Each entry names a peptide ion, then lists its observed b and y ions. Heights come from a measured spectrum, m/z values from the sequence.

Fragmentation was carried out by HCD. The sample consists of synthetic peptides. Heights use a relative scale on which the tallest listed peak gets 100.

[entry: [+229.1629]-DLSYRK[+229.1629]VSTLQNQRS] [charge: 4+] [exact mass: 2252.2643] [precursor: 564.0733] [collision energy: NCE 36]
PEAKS
345.197 ... 33 [b1]
541.327 ... 33 [b10³⁺]
584.014 ... 33 [b11³⁺]
622.028 ... 33 [b12³⁺]
637.032 ... 100 [y14³⁺]

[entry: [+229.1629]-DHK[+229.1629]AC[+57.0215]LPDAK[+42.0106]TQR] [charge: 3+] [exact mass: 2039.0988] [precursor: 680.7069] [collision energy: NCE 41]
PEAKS
175.119 ... 45 [y1]
303.178 ... 9 [y2]
345.197 ... 60 [b1]
404.225 ... 8 [y3]
420.261 ... 23 [b3²⁺]
429.227 ... 3 [y7²⁺]
455.779 ... 16 [b4²⁺]
482.256 ... 18 [b2]
535.794 ... 46 [b5²⁺]
574.331 ... 7 [y4]
592.337 ... 22 [b6²⁺]
640.863 ... 3 [b7²⁺]
645.368 ... 100 [y5]
698.376 ... 42 [b8²⁺]
733.895 ... 7 [b9²⁺]
760.395 ... 9 [y6]
779.932 ... 7 [y11²⁺]
818.948 ... 4 [b10²⁺]
848.462 ... 16 [y12²⁺]
857.448 ... 50 [y7]
910.551 ... 2 [b4]
933.501 ... 5 [b12²⁺]
970.532 ... 8 [y8]
1130.562 ... 10 [y9]
1183.666 ... 4 [b6]
1201.599 ... 18 [y10]

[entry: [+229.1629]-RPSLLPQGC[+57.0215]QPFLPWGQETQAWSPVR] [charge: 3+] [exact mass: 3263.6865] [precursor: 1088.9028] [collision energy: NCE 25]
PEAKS
175.119 ... 3 [y1]
371.240 ... 3 [y3]
386.271 ... 4 [b1]
398.766 ... 1 [b5²⁺]
458.272 ... 8 [y4]
511.321 ... 1 [b7²⁺]
619.847 ... 3 [b9²⁺]
644.352 ... 4 [y5]
683.877 ... 25 [b10²⁺]
715.389 ... 3 [y6]
722.852 ... 1 [y12²⁺]
771.378 ... 32 [y13²⁺]
796.524 ... 9 [b5]
805.937 ... 30 [b12²⁺]
827.920 ... 6 [y14²⁺]
843.447 ... 2 [y7]
862.479 ... 100 [b13²⁺]
911.006 ... 2 [b14²⁺]
944.495 ... 4 [y8]
949.981 ... 9 [y16²⁺]
1004.045 ... 7 [b15²⁺]
1032.556 ... 5 [b16²⁺]
1073.537 ... 4 [y9]
1096.585 ... 2 [b17²⁺]
1161.107 ... 4 [b18²⁺]
1201.596 ... 3 [y10]
1211.631 ... 2 [b19²⁺]
1235.092 ... 7 [y21²⁺]
1238.688 ... 1 [b9]
1258.617 ... 9 [y11]
1275.660 ... 3 [b20²⁺]
1311.178 ... 3 [b21²⁺]
1366.746 ... 8 [b10]
1404.218 ... 4 [b22²⁺]
1440.219 ... 1 [y25²⁺]
1444.697 ... 3 [y12]
1447.734 ... 3 [b23²⁺]
1541.750 ... 37 [y13]
1545.795 ... 2 [b25²⁺]
1610.867 ... 1 [b12]
1654.834 ... 3 [y14]
1723.952 ... 6 [b13]
1898.955 ... 2 [y16]

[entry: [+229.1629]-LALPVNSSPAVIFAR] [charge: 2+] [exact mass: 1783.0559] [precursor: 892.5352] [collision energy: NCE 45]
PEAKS
175.119 ... 27 [y1]
246.156 ... 5 [y2]
343.254 ... 100 [b1]
393.224 ... 5 [y3]
414.291 ... 96 [b2]
506.309 ... 5 [y4]
527.375 ... 38 [b3]
605.377 ... 2 [y5]
624.428 ... 2 [b4]
676.414 ... 1 [y6]
723.497 ... 9 [b5]
773.467 ... 9 [y7]
837.540 ... 3 [b6]
860.499 ... 3 [y8]
924.572 ... 2 [b7]
947.531 ... 3 [y9]
1011.604 ... 2 [b8]
1061.574 ... 3 [y10]
1160.642 ... 2 [y11]
1257.695 ... 9 [y12]
1370.779 ... 1 [y13]
1441.816 ... 2 [y14]

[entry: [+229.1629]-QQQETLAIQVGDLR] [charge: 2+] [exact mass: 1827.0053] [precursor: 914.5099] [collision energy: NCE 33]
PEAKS
175.119 ... 40 [y1]
288.203 ... 100 [y2]
358.229 ... 41 [b1]
460.251 ... 6 [y4]
486.287 ... 28 [b2]
559.320 ... 13 [y5]
614.346 ... 16 [b3]
743.389 ... 26 [b4]
800.462 ... 13 [y7]
844.436 ... 22 [b5]
871.500 ... 22 [y8]
957.520 ... 24 [b6]
984.584 ... 14 [y9]
1028.557 ... 53 [b7]
1085.631 ... 17 [y10]
1141.641 ... 33 [b8]
1214.674 ... 13 [y11]
1269.700 ... 7 [b9]
1342.733 ... 17 [y12]
1470.791 ... 20 [y13]
1540.817 ... 22 [b12]

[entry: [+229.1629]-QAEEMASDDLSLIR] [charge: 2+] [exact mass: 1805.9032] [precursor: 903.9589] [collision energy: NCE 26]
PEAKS
175.119 ... 44 [y1]
358.229 ... 58 [b1]
429.266 ... 24 [b2]
488.319 ... 6 [y4]
558.308 ... 29 [b3]
601.403 ... 100 [y5]
687.351 ... 32 [b4]
716.430 ... 58 [y6]
818.392 ... 21 [b5]
831.457 ... 17 [y7]
889.429 ... 33 [b6]
918.489 ... 13 [y8]
989.526 ... 16 [y9]
1091.488 ... 48 [b8]
1120.567 ... 19 [y10]
1206.515 ... 74 [b9]
1249.609 ... 18 [y11]
1378.652 ... 12 [y12]
1406.631 ... 11 [b11]
1449.689 ... 37 [y13]
1519.715 ... 6 [b12]
1632.799 ... 15 [b13]

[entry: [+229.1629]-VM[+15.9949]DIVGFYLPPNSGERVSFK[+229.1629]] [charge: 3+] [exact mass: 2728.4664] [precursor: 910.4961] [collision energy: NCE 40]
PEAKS
329.239 ... 47 [b1]
376.276 ... 36 [y1]
433.276 ... 8 [y5²⁺]
476.274 ... 4 [b2]
523.344 ... 11 [y2]
526.309 ... 8 [y7²⁺]
569.825 ... 2 [y8²⁺]
591.301 ... 35 [b3]
610.376 ... 20 [y3]
675.372 ... 16 [y10²⁺]
704.385 ... 19 [b4]
709.445 ... 17 [y4]
723.899 ... 100 [y11²⁺]
780.441 ... 13 [y12²⁺]
803.453 ... 11 [b5]
860.475 ... 29 [b6]
861.972 ... 6 [y13²⁺]
865.546 ... 10 [y5]
935.507 ... 2 [y14²⁺]
964.017 ... 10 [y15²⁺]
1007.543 ... 22 [b7]
1013.552 ... 7 [y16²⁺]
1051.610 ... 4 [y7]
1070.094 ... 5 [y17²⁺]
1138.642 ... 6 [y8]
1170.607 ... 12 [b8]
1252.685 ... 5 [y9]
1283.691 ... 2 [b9]
1349.737 ... 31 [y10]
1446.790 ... 86 [y11]
1559.874 ... 11 [y12]
1722.938 ... 4 [y13]
1870.006 ... 2 [y14]
1927.027 ... 5 [y15]

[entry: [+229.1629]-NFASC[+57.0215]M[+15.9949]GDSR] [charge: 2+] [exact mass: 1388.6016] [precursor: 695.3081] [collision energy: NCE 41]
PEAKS
175.119 ... 14 [y1]
262.151 ... 100 [y2]
344.213 ... 21 [b1]
377.178 ... 1 [y3]
434.199 ... 4 [y4]
491.282 ... 15 [b2]
562.319 ... 15 [b3]
649.351 ... 12 [b4]
809.381 ... 6 [b5]

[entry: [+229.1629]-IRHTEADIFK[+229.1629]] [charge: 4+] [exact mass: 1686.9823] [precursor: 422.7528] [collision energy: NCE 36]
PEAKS
262.176 ... 2 [y2²⁺]
318.711 ... 1 [b3²⁺]
369.235 ... 1 [b4²⁺]
376.276 ... 57 [y1]
411.750 ... 1 [y5²⁺]
433.756 ... 12 [b5²⁺]
469.274 ... 8 [b6²⁺]
499.355 ... 1 [b2]
523.344 ... 23 [y2]
526.788 ... 100 [b7²⁺]
583.330 ... 2 [b8²⁺]
1052.583 ... 4 [y7]

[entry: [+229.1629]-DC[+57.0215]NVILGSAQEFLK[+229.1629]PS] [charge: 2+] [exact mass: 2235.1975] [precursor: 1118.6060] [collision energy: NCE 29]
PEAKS
345.197 ... 5 [b1]
505.228 ... 2 [b2]
560.361 ... 8 [y3]
619.271 ... 4 [b3]
673.445 ... 4 [y4]
718.339 ... 13 [b4]
820.513 ... 4 [y5]
831.423 ... 16 [b5]
944.507 ... 13 [b6]
949.556 ... 2 [y6]
1001.529 ... 3 [b7]
1017.558 ... 100 [b14²⁺]
1066.085 ... 2 [b15²⁺]
1077.614 ... 3 [y7]
1088.561 ... 4 [b8]
1148.651 ... 2 [y8]
1159.598 ... 3 [b9]
1235.683 ... 2 [y9]
1287.656 ... 1 [b10]
1292.705 ... 9 [y10]
1405.789 ... 6 [y11]
1416.699 ... 2 [b11]
1518.873 ... 4 [y12]
1563.767 ... 2 [b12]
1676.852 ... 3 [b13]

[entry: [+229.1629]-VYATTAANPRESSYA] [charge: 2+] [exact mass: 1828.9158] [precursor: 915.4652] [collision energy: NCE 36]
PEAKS
253.118 ... 5 [y2]
329.239 ... 100 [b1]
492.302 ... 58 [b2]
556.225 ... 2 [y5]
563.339 ... 37 [b3]
637.856 ... 13 [b10²⁺]
664.387 ... 19 [b4]
702.378 ... 6 [b11²⁺]
712.326 ... 2 [y6]
745.894 ... 8 [b12²⁺]
765.434 ... 20 [b5]
789.410 ... 6 [b13²⁺]
809.379 ... 30 [y7]
836.472 ... 20 [b6]
870.941 ... 9 [b14²⁺]
907.509 ... 25 [b7]
923.422 ... 9 [y8]
994.459 ... 11 [y9]
1021.552 ... 33 [b8]
1065.496 ... 12 [y10]
1166.544 ... 18 [y11]
1267.591 ... 23 [y12]
1338.628 ... 17 [y13]
1501.692 ... 26 [y14]

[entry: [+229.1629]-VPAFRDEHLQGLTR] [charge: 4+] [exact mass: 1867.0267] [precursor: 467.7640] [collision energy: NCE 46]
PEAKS
175.119 ... 53 [y1]
276.167 ... 19 [y2]
329.239 ... 100 [b1]
389.251 ... 8 [y3]
400.753 ... 13 [b5²⁺]
426.291 ... 5 [b2]
446.272 ... 59 [y4]
458.266 ... 67 [b6²⁺]
497.328 ... 31 [b3]
522.787 ... 54 [b7²⁺]
574.331 ... 37 [y5]
591.317 ... 15 [b8²⁺]
644.397 ... 10 [b4]
687.415 ... 14 [y6]
770.405 ... 1 [y13²⁺]
824.474 ... 3 [y7]
1044.568 ... 3 [b7]

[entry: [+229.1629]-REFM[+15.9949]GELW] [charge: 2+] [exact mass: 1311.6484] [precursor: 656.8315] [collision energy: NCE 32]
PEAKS
205.097 ... 58 [y1]
318.181 ... 28 [y2]
386.271 ... 7 [b1]
405.212 ... 4 [b4²⁺]
433.723 ... 5 [b5²⁺]
498.245 ... 100 [b6²⁺]
515.314 ... 8 [b2]
554.787 ... 43 [b7²⁺]
662.382 ... 7 [b3]
809.418 ... 3 [b4]
866.439 ... 4 [b5]
995.482 ... 41 [b6]
1108.566 ... 20 [b7]